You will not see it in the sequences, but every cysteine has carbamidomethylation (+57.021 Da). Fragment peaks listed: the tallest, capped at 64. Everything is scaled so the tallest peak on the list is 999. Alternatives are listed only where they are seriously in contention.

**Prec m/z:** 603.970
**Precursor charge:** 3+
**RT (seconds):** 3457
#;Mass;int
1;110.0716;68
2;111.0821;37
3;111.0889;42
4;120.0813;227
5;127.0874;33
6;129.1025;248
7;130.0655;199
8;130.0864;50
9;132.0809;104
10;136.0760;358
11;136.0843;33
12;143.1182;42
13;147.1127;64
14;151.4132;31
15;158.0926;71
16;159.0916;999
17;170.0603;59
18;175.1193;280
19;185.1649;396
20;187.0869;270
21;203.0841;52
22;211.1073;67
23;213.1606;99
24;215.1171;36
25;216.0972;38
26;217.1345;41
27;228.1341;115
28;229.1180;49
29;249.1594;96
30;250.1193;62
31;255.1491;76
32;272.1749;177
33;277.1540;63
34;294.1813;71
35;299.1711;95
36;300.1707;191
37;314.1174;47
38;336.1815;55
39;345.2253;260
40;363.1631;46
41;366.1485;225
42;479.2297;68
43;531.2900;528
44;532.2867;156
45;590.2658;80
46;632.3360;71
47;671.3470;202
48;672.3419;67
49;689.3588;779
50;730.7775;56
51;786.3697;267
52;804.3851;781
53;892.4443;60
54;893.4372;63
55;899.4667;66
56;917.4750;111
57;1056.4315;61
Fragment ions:
159.0916  imm W
804.3851  y8
689.3588  y7
531.2900  y5
136.0760  imm Y
175.1193  y1
786.3697  y8-H2O
345.2253  y3
366.1485  internal AMY
671.3470  y7-H2O
300.1707  internal IW
272.1749  internal IW-CO
228.1341  b2
917.4750  y9
249.1594  internal YI-CO
299.1711  b3
158.0926  y1-NH3
632.3360  y6
479.2297  internal AMYI
211.1073  b2-NH3
899.4667  y9-H2O
277.1540  internal YI
892.4443  b7
336.1815  y7-H2O 2+
203.0841  internal AM
229.1180  internal ID
216.0972  internal GTG
Putative IDs:
1) VQAMYIWIDGTGEGLR as its M+1 isotope [90%]
Modified residues: none
Explained intensity: 68%
Bond coverage: 9 of 15
Source protein: Glutamine synthetase (GLUL, P15104)
Location: 26-41
Precursor neutral mass: 1808.888 Da (M+1 peak)
Residues the ladder does not order: V1-Q2, M4-W7, G12-E13, G14-L15

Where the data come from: Sample: Homo sapiens. enzyme=trypsin. These are HCD spectra.